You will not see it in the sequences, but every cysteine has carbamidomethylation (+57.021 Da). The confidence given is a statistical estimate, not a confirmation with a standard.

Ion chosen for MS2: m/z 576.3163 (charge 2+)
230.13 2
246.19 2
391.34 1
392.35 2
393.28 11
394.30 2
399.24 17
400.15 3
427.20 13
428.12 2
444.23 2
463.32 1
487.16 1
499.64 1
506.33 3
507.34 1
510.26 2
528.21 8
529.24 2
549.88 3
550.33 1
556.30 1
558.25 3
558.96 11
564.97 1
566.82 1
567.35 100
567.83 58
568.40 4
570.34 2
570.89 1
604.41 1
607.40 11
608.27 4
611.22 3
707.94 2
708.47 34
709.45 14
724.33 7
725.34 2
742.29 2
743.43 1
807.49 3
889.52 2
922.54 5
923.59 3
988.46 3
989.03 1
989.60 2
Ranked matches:
  QTDVTTIFVK | 99%
Calculated monoisotopic mass: 1150.6234 Da
Explained intensity: 62%
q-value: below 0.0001
Protein match: MSP domain-containing protein (AB1Y20_013038, A0AB34IKE5)
Order not fixed by the main ion series: Q1-T2, V9-K10
Explained peaks:
230.13 2 b2
246.19 2 y2
391.34 1 unknown
392.35 2 unknown
393.28 11 y3
394.30 2 y3 M+1
399.24 17 unknown
400.15 3 unknown
427.20 13 b4-NH3
428.12 2 b4-NH3 M+1
444.23 2 b4
463.32 1 unknown
487.16 1 unknown
499.64 1 unknown
506.33 3 y4
507.34 1 y4 M+1
510.26 2 unknown
528.21 8 b5-NH3
529.24 2 b5-NH3 M+1
549.88 3 unknown
550.33 1 unknown
556.30 1 unknown
558.25 3 unknown
558.96 11 unknown
564.97 1 unknown
566.82 1 unknown
567.35 100 p-H2O^2
567.83 58 unknown
568.40 4 unknown
570.34 2 unknown
570.89 1 unknown
604.41 1 unknown
607.40 11 y5
608.27 4 y5 M+1
611.22 3 unknown
707.94 2 unknown
708.47 34 y6
709.45 14 y6 M+1
724.33 7 unknown
725.34 2 unknown
742.29 2 unknown
743.43 1 unknown
807.49 3 y7
889.52 2 b8-NH3
922.54 5 y8
923.59 3 y8 M+1
988.46 3 b9-NH3
989.03 1 unknown
989.60 2 unknown

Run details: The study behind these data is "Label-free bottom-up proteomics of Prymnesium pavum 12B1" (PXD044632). This sample is of Prymnesium parvum origin. Recorded for this sample: strain: 12B1; material: lyophilized cell pellet; extract: tryptic peptides (urea/SDS lysate). Proteins were digested with trypsin. Acquired on Orbitrap Fusion with CID. Fragment m/z values are accurate only to about 0.5.